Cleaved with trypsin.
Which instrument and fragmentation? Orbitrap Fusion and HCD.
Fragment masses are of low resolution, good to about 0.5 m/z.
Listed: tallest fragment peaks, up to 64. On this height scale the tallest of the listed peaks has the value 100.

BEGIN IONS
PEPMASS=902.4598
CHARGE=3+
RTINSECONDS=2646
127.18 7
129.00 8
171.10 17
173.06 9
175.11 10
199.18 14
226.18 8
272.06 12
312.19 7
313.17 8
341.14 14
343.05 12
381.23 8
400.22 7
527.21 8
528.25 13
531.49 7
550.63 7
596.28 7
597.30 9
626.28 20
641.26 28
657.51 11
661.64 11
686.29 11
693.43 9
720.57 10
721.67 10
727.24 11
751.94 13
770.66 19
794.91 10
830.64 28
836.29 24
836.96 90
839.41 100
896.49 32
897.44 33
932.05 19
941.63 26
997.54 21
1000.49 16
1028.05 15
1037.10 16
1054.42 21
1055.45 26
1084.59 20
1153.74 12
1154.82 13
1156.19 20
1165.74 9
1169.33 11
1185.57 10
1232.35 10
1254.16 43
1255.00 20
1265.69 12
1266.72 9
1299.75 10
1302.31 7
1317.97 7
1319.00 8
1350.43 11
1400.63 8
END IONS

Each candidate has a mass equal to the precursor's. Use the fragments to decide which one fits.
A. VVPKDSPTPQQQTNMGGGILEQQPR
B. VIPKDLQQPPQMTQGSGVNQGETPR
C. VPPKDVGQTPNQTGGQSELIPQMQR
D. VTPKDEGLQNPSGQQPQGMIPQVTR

A = VVPKDSPTPQQQTNMGGGILEQQPR.

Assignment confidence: 0.99
Fragment annotation: [(1254.16, "y_23++"), (896.49, "p-H2O+++"), (941.63, "y_17++"), (1054.42, "y_10"), (997.54, "y_9"), (626.28, "b_6"), (171.10, "a_2"), (199.18, "b_2"), (528.25, "y_4"), (751.94, "b_14-H2O++"), (272.06, "y_2"), (1153.74, "b_22++"), (657.51, "y_5"), (175.11, "y_1"), (1299.75, "y_12"), (1185.57, "y_11"), (1400.63, "y_13"), (400.22, "y_3")]